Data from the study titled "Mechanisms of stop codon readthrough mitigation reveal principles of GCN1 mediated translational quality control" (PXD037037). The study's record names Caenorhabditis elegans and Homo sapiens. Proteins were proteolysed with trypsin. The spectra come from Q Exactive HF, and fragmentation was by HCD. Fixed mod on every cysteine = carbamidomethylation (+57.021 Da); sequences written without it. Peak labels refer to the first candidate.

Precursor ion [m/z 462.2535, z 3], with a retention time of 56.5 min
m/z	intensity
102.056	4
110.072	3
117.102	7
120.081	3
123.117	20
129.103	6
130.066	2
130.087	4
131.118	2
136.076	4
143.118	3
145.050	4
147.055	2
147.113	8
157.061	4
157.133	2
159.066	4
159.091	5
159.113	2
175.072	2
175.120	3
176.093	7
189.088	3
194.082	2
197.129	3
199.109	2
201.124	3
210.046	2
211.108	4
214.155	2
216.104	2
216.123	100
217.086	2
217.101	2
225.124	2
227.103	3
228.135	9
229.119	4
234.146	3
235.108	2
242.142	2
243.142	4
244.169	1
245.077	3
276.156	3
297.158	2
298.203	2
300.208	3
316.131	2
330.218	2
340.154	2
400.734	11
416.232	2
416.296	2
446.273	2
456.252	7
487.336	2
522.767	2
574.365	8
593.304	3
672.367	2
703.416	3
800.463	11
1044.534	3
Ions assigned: y7 = 800.463, y7++ = 400.734, b2 = 228.135, y1 = 147.113, y5 = 574.365, b4 = 456.252, y1-H2O = 129.103, y1-NH3 = 130.087, b2-NH3 = 211.108, E immonium = 102.056, y6 = 703.416, y9 = 1044.534, y3 = 416.296, y9++ = 522.767, y4 = 487.336, y4++ = 244.169
First choice: VQIDEPESAIRK (very strong, 99%)
PTMs: none
Elemental formula: C59H101N17O21
Calculated monoisotopic mass: 1383.7358 Da
Precursor error: +2.1 ppm
Backbone bonds with an ion: 9 of 11
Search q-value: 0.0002
Source protein: Glucosidase II subunit alpha (aagr-3, Q20239)
Protein positions: 102-113
Protein's organism: Caenorhabditis elegans